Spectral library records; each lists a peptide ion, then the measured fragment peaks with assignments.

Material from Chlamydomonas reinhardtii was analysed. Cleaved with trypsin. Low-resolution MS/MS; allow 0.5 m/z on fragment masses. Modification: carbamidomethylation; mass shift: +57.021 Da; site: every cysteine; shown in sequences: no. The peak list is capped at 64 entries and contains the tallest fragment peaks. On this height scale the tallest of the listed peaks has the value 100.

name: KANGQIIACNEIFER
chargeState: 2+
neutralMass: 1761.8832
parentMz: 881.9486
mz: [451.26,564.13,595.34,612.35,628.17,629.29,631.44,643.41,671.77,673.44,680.00,686.56,687.40,693.35,700.89,708.55,715.01,716.11,725.45,726.52,751.13,796.33,807.37,818.07,824.99,832.53,836.80,837.70,845.38,849.07,856.05,861.45,863.00,863.74,864.35,865.12,869.84,872.68,873.56,966.05,967.47,968.50,1023.74,1038.42,1039.41,1069.02,1094.69,1096.66,1097.71,1126.24,1129.71,1130.53,1151.54,1152.50,1180.29,1199.32,1264.65,1265.63,1285.75,1286.66,1312.65,1385.52,1449.60,1450.72]
I: [9.1,10.4,10.3,18.2,8.1,8.2,14.9,8.2,8.7,8.2,11.6,16.0,8.1,13.1,10.2,9.9,32.0,10.7,20.8,25.6,9.2,8.7,12.3,8.8,9.0,8.1,8.7,8.2,9.0,11.6,8.0,7.6,26.8,23.8,49.0,15.6,8.9,8.3,59.8,8.0,33.7,10.8,12.4,100.0,40.2,8.5,8.7,9.6,14.1,17.5,7.5,7.6,81.0,35.7,8.1,7.8,33.8,21.2,13.9,9.1,8.3,9.2,11.6,12.6]
ann: ["y_3",null,"b_6-NH3","b_6",null,null,null,null,null,null,null,null,null,"y_5",null,null,null,null,"b_7",null,null,"b_8","y_6","y_14++",null,null,null,null,null,null,null,null,null,null,null,null,null,null,null,null,"y_7","y_7 isotope",null,"y_8","y_8 isotope",null,null,null,null,null,null,null,"y_9","y_9 isotope",null,null,"y_10","y_10 isotope",null,null,"b_12",null,"y_12","y_12 isotope"]
Match confidence: 0.99

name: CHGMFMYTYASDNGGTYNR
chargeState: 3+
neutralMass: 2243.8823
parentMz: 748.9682
mz: [499.32,499.93,574.33,578.22,587.19,596.23,597.22,600.52,606.62,607.44,609.44,610.35,623.39,624.43,628.55,631.67,632.49,633.43,642.05,661.54,662.62,664.45,667.37,675.14,676.10,681.34,702.42,716.66,721.60,722.54,726.68,727.93,730.55,731.48,732.49,737.00,737.85,739.62,740.51,781.41,789.79,809.70,815.47,818.40,836.38,837.52,866.63,879.45,883.52,888.54,896.50,923.51,927.48,965.46,966.47,976.61,983.45,984.53,1010.49,1028.45,1054.56,1069.60,1211.78,1212.78]
I: [14.9,10.7,9.7,20.6,7.6,5.6,7.0,9.2,100.0,14.0,5.5,6.2,5.2,9.3,5.2,19.5,9.7,5.9,51.9,5.3,6.7,5.2,11.6,8.8,6.3,5.5,6.1,6.4,5.8,5.0,5.3,11.0,8.7,17.6,9.4,20.5,17.5,23.4,10.5,8.3,8.0,5.8,6.1,5.1,6.3,5.2,5.8,5.4,9.2,6.0,6.2,5.9,4.9,5.8,6.5,5.1,13.6,5.2,5.4,7.1,6.0,11.8,6.2,6.1]
ann: [null,null,null,null,null,"b_9++",null,"y_11-H2O++",null,null,"y_11++","y_5",null,null,null,"b_10++",null,null,null,null,null,null,"y_6","b_11++",null,null,null,null,null,null,null,null,null,null,null,null,null,null,null,"y_7","b_13++",null,null,"b_14++",null,null,null,"y_8-NH3",null,null,"y_8",null,"b_7",null,null,null,"y_9","y_9 isotope","b_8-H2O","b_8","y_10",null,null,null]
Match confidence: 0.99

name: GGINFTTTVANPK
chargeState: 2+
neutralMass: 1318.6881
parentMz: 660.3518
mz: [244.17,341.24,342.19,347.23,358.22,429.27,442.14,444.22,461.18,472.21,476.29,477.32,489.28,528.35,529.47,537.64,546.61,547.35,555.31,556.36,567.18,567.93,573.25,585.79,590.36,603.43,629.37,633.98,642.56,643.50,650.76,651.64,676.39,677.37,730.46,731.42,763.43,764.49,765.42,831.53,832.59,842.58,873.47,876.47,877.52,878.53,891.55,944.55,945.58,962.56,963.52,978.57,979.59,1058.61,1059.59,1063.63,1064.67,1076.61,1077.57,1092.67,1093.66,1133.67,1134.65,1135.61]
I: [28.4,10.5,7.5,7.9,53.2,26.7,10.1,12.6,8.6,11.5,8.4,8.8,23.0,17.3,9.9,11.1,9.0,13.0,16.9,13.0,10.6,35.5,10.3,15.0,10.3,23.8,23.9,11.6,64.6,12.3,16.8,100.0,7.2,9.5,37.4,9.6,24.2,38.3,11.9,73.1,26.0,7.0,9.2,16.8,21.4,14.0,12.1,18.4,13.4,40.3,14.9,29.4,10.8,11.1,11.6,18.8,8.0,38.1,15.8,16.8,8.1,7.8,26.3,12.5]
ann: ["y_2","y_3-NH3","b_4",null,"y_3","y_4",null,null,null,"b_5-NH3",null,null,"b_5","y_5",null,null,null,null,null,null,null,null,"b_6-NH3",null,"b_6","y_11++","y_6",null,null,null,null,"precursor-H2O++",null,null,"y_7","y_7 isotope",null,null,null,"y_8","y_8 isotope",null,"b_9-H2O",null,null,null,"b_9","b_10-H2O","b_10-H2O isotope","b_10","b_10 isotope","y_9","y_9 isotope","b_11-H2O","b_11-NH3",null,null,"b_11","b_11 isotope","y_10","y_10 isotope",null,null,null]
Match confidence: 0.99

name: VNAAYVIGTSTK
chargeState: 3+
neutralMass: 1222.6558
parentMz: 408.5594
mz: [190.94,209.97,214.04,230.05,238.12,247.13,249.11,294.76,303.74,304.79,309.71,311.23,323.18,335.16,343.19,344.20,353.09,366.32,367.18,371.48,388.95,390.05,391.12,392.86,394.82,396.15,396.96,398.19,399.37,400.12,402.07,427.72,432.32,436.19,459.52,463.91,468.23,473.34,474.36,475.21,476.25,487.76,492.23,493.21,494.23,495.33,496.93,502.14,505.82,519.22,520.17,529.92,530.98,551.31,588.28,589.28,590.36,601.27,602.23,606.27,607.24,618.28,619.24,620.17]
I: [3.2,15.6,3.0,3.0,3.8,4.3,3.9,34.3,53.5,3.0,24.5,3.1,2.9,3.6,3.5,3.7,8.0,85.8,8.7,5.5,4.3,12.9,36.8,3.4,19.7,6.8,11.6,4.5,17.1,10.0,5.0,5.2,16.9,11.3,5.2,18.7,18.7,21.5,4.1,18.5,3.9,4.1,6.4,100.0,22.9,2.9,9.2,4.2,4.0,30.2,11.0,5.4,3.1,5.2,18.5,6.8,3.1,7.7,5.4,26.3,8.1,74.3,30.1,4.6]
ann: [null,null,"b_2",null,null,null,null,null,"y_6++",null,"b_6++",null,null,"y_3",null,null,"y_7++","b_7++",null,null,null,null,null,null,"b_8++",null,null,null,null,null,null,null,null,"y_4",null,null,null,null,null,"y_5-H2O",null,null,null,"y_5","y_5 isotope",null,"y_10-H2O++",null,null,"b_5","b_5 isotope",null,null,null,"y_6-H2O",null,null,null,null,"y_6","y_6 isotope","b_6","b_6 isotope",null]
Match confidence: 0.99